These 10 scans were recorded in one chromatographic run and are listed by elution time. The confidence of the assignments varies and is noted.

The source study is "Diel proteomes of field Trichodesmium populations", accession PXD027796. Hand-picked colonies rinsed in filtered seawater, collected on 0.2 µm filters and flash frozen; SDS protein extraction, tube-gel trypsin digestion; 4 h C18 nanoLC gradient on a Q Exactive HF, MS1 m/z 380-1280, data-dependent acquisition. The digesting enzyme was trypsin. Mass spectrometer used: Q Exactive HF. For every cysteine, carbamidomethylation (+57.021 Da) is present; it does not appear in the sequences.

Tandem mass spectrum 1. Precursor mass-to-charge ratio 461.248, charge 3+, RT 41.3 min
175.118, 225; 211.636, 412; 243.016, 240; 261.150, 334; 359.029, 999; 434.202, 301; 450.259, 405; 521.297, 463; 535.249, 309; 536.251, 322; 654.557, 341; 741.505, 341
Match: GRVHAVNITDGSR
Match confidence: fairly confident, 90%
Peak annotations:
* 175.118 = y1
* 261.150 = b5^2
* 434.202 = y4
* 450.259 = b4
* 521.297 = b5
* 535.249 = y5

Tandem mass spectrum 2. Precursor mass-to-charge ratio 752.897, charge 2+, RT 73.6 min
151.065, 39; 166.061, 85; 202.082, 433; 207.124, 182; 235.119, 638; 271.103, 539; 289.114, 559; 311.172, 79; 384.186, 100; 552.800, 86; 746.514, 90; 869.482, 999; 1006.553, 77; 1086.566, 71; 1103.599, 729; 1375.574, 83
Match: SNSIPHPINGVGGGAK
Match confidence: fairly confident, 90%
Peak annotations:
* 202.082 = b2
* 207.124 = internal PH-CO
* 235.119 = internal PH
* 271.103 = b3-H2O
* 289.114 = b3
* 384.186 = b4-H2O
* 869.482 = y10
* 1086.566 = y12-NH3
* 1103.599 = y12

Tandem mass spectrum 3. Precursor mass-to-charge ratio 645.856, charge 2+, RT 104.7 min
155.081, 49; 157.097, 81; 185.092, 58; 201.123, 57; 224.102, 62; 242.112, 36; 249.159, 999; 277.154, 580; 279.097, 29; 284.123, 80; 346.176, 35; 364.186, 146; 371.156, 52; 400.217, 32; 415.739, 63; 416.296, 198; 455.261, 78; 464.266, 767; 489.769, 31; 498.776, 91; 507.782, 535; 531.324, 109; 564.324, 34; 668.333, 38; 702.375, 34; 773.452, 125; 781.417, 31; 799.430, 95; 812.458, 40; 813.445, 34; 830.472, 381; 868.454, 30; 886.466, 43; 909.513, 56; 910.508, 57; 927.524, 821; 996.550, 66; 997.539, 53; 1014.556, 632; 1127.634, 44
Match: YLSPGELDRIK
Match confidence: confident, 99%
Peak annotations:
* 155.081 = internal PG
* 157.097 = internal SP-CO
* 185.092 = internal SP
* 201.123 = internal LS
* 224.102 = internal SPG-H2O
* 242.112 = internal SPG
* 249.159 = a2
* 277.154 = b2
* 284.123 = internal PGE
* 346.176 = b3-H2O
* 364.186 = b3
* 371.156 = internal SPGE
* 415.739 = y7^2
* 416.296 = y3
* 455.261 = y8-H2O^2
* 464.266 = y8^2
* 498.776 = y9-H2O^2
* 507.782 = y9^2
* 531.324 = y4
* 564.324 = y10^2
* 668.333 = internal PGELDR
* 773.452 = y6
* 812.458 = y7-H2O
* 813.445 = y7-NH3
* 830.472 = y7
* 909.513 = y8-H2O
* 927.524 = y8
* 996.550 = y9-H2O
* 1014.556 = y9
* 1127.634 = y10

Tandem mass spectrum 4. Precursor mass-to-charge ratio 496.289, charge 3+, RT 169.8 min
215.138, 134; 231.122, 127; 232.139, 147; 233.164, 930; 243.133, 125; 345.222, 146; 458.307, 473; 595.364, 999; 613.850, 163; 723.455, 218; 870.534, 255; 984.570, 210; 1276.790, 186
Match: FIELNFKHLLGR
Match confidence: confident, 99%
Peak annotations:
* 215.138 = internal IE-CO
* 232.139 = y2
* 233.164 = a2
* 243.133 = internal IE
* 345.222 = y3
* 458.307 = y4
* 595.364 = y5
* 613.850 = y10^2
* 723.455 = y6
* 870.534 = y7
* 984.570 = y8

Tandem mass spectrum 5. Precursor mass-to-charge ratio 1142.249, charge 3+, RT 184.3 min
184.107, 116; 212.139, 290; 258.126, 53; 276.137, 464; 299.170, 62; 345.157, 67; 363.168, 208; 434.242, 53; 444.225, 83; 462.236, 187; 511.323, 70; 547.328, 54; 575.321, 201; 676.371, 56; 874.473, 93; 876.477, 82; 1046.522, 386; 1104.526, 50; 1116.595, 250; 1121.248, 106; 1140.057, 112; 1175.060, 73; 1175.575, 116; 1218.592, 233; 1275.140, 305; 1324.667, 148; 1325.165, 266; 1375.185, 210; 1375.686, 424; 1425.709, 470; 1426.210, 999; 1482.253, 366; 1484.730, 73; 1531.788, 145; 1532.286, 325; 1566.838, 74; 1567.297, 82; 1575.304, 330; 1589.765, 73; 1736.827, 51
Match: M(ox)KSVITTVVTAADAAGRFPSSSDLESVQGSIQR
Match confidence: fairly confident, 90%
Peak annotations:
* 212.139 = b2-CH4SO
* 258.126 = b2-H2O
* 276.137 = b2
* 299.170 = b3-CH4SO
* 345.157 = b3-H2O
* 363.168 = b3
* 434.242 = a4
* 444.225 = b4-H2O
* 462.236 = b4
* 511.323 = b5-CH4SO
* 547.328 = a5
* 575.321 = b5
* 676.371 = b6
* 874.473 = y8
* 876.477 = b8
* 1046.522 = y20^2
* 1116.595 = y10
* 1175.060 = y23^2
* 1275.140 = y25^2
* 1324.667 = y26^2
* 1325.165 = y26^2 isotope
* 1375.185 = y27^2
* 1375.686 = y27^2 isotope
* 1425.709 = y28^2
* 1426.210 = y28^2 isotope
* 1482.253 = y29^2
* 1531.788 = y30^2
* 1532.286 = y30^2 isotope
* 1575.304 = y31^2
* 1589.765 = y15
* 1736.827 = y16

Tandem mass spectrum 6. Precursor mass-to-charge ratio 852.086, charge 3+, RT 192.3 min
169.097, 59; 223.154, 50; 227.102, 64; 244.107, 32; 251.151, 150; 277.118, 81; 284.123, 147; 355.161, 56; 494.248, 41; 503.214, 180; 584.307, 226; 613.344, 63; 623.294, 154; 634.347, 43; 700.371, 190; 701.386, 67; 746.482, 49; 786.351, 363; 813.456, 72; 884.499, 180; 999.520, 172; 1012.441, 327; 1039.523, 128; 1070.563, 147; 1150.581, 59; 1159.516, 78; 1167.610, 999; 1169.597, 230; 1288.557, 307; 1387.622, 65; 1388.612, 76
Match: HLGWEYPEFEVPPDALSHFRK
Match confidence: fairly confident, 90%
Peak annotations:
* 223.154 = a2
* 227.102 = internal PE
* 244.107 = internal GW
* 251.151 = b2
* 277.118 = internal EF
* 284.123 = internal PDA
* 494.248 = b4
* 503.214 = internal PEFE
* 584.307 = y10^2
* 623.294 = b5
* 786.351 = b6
* 1012.441 = b8
* 1070.563 = y9
* 1150.581 = y10-NH3
* 1159.516 = b9
* 1167.610 = y10
* 1288.557 = b10
* 1387.622 = b11

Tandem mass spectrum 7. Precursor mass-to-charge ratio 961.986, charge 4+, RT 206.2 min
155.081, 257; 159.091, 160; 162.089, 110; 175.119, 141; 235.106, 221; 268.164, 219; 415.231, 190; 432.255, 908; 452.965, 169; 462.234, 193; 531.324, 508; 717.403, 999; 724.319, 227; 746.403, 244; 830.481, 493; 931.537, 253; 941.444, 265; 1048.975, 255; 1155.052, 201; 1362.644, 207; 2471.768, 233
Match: YAINDFIAITPGLFVITNPNHDEDNETLWVGSLR
Match confidence: fairly confident, 90%
Peak annotations:
* 155.081 = internal PG
* 159.091 = imm. W
* 175.119 = y1
* 235.106 = b2
* 268.164 = internal PGL
* 415.231 = y4-NH3
* 432.255 = y4
* 462.234 = b4
* 531.324 = y5
* 717.403 = y6
* 724.319 = b6
* 830.481 = y7
* 931.537 = y8
* 941.444 = y16^2
* 1048.975 = y18^2
* 1155.052 = y20^2

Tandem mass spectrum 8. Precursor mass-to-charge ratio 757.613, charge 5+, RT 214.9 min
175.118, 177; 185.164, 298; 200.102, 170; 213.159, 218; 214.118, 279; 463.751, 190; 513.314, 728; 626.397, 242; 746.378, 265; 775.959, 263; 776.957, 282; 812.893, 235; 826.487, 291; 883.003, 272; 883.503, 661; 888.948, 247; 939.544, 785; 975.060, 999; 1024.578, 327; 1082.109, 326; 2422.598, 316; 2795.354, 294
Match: IVM(ox)TPHLGASTAEAQVNVAIDVAEQIRDVLLGLPAR
Match confidence: fairly confident, 90%
Peak annotations:
* 175.118 = y1
* 185.164 = a2
* 200.102 = internal AQ
* 213.159 = b2
* 214.118 = internal VN
* 513.314 = y5
* 626.397 = y6
* 775.959 = y14^2
* 883.003 = y16^2
* 939.544 = y17^2
* 975.060 = y18^2
* 1024.578 = y19^2

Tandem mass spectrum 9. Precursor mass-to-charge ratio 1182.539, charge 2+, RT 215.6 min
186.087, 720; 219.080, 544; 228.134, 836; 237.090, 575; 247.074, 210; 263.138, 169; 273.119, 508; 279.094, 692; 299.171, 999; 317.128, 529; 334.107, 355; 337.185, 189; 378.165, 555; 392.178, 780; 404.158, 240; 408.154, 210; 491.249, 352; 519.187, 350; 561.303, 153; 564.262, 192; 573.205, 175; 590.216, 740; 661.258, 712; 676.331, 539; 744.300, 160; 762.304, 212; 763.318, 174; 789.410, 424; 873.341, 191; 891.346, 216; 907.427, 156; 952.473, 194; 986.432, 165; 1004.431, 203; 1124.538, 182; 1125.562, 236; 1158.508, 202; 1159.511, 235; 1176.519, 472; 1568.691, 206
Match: DMSGQAATELTAYLDYVINAMS
Match confidence: fairly confident, 90%
Peak annotations:
* 219.080 = a2
* 237.090 = y2
* 247.074 = b2
* 273.119 = internal SGQ
* 299.171 = internal INA
* 317.128 = internal NAM
* 334.107 = b3
* 378.165 = internal DYV
* 392.178 = internal YLD
* 404.158 = y4-H2O
* 491.249 = internal LDYV
* 519.187 = b5
* 573.205 = b6-NH3
* 590.216 = b6
* 661.258 = b7
* 744.300 = b8-H2O
* 762.304 = b8
* 873.341 = b9-H2O
* 891.346 = b9
* 986.432 = b10-H2O
* 1004.431 = b10
* 1158.508 = b12-H2O
* 1159.511 = b12-H2O isotope
* 1176.519 = b12

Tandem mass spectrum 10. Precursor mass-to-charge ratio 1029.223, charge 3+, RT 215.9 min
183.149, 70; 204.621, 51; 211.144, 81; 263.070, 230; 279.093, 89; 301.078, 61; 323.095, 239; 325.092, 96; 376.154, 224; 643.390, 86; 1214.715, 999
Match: DM(ox)IFEQDPIQILDALLPLFLTNQLLR
Match confidence: tentative, 60%
Could also be: none of these (tentative, 40%)
Peak annotations:
* 183.149 = internal PI-CO
* 211.144 = internal PI
* 263.070 = b2
* 376.154 = b3
* 643.390 = y5
* 1214.715 = y10